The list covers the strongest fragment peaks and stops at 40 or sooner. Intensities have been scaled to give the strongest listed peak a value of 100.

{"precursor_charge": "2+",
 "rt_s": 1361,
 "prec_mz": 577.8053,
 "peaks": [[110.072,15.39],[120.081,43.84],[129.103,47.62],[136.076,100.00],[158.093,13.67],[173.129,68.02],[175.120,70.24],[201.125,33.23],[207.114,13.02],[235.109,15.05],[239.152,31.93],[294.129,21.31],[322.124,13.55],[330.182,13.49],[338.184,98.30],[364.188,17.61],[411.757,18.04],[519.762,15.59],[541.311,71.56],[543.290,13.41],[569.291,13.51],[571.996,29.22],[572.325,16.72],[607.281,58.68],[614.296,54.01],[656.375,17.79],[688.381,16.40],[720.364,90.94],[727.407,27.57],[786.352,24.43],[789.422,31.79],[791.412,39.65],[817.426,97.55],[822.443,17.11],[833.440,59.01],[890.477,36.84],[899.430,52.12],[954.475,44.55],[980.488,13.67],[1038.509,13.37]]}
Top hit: VRLGDFEYR
Probability: 0.90
Monoisotopic mass: 1153.5880 Da; Matched intensity: 48%; Order not shown by the fragments: V1-R2, G4-D5
Assigned peaks: 120.08 (F immonium); 136.08 (Y immonium); 158.09 (y1-NH3); 175.12 (y1); 239.15 (b2-NH3); 338.18 (y2); 541.31 (b5); 569.29 (parent-NH3++); 614.30 (y4); 688.38 (b6); 786.35 (y6); 817.43 (b7); 899.43 (y7); 980.49 (b8); 1038.51 (y8-NH3)

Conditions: Source species: Acididesulfobacillus acetoxydans. Conditions of this sample: strain: DSM 29876; material: cells; medium: anoxic basal medium with glycerol and yeast extract; time: mid-exponential phase; treatment: nitrate as electron acceptor (20 mM nitrate). Protein digestion was performed with trypsin. Data were collected with HCD fragmentation on Orbitrap Exploris 480.